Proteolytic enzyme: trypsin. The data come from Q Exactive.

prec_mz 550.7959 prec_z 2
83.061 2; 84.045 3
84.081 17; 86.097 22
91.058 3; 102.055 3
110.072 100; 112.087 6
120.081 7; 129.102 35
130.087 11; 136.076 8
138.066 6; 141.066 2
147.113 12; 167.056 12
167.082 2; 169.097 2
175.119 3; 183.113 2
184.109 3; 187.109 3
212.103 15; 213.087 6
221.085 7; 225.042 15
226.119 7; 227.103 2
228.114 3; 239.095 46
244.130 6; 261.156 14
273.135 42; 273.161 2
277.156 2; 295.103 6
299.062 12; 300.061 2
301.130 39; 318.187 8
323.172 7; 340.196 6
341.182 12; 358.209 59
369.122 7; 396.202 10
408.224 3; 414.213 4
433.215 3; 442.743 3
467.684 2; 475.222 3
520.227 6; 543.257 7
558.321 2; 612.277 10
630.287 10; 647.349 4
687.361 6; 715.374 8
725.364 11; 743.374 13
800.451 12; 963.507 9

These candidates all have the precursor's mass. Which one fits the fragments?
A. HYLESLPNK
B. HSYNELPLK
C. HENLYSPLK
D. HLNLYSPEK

Best fit: A

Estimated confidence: 0.99
Annotated peaks:
84.045  Imm-E-H2O
84.081  Imm-K-NH3
86.097  Imm-L/I
102.055  Imm-E
110.072  Imm-H
129.102  y1-H2O
130.087  y1-NH3
136.076  Imm-Y
147.113  y1
184.109  internal PN-CO
212.103  internal PN
244.130  y2-NH3
261.156  y2
273.135  a2
277.156  internal YL
301.130  b2
340.196  y3-H2O
341.182  y3-NH3
358.209  y3
396.202  b3-H2O
414.213  b3
543.257  b4
558.321  y5
612.277  b5-H2O
630.287  b5
687.361  y6
715.374  a6
725.364  b6-H2O
743.374  b6
800.451  y7
963.507  y8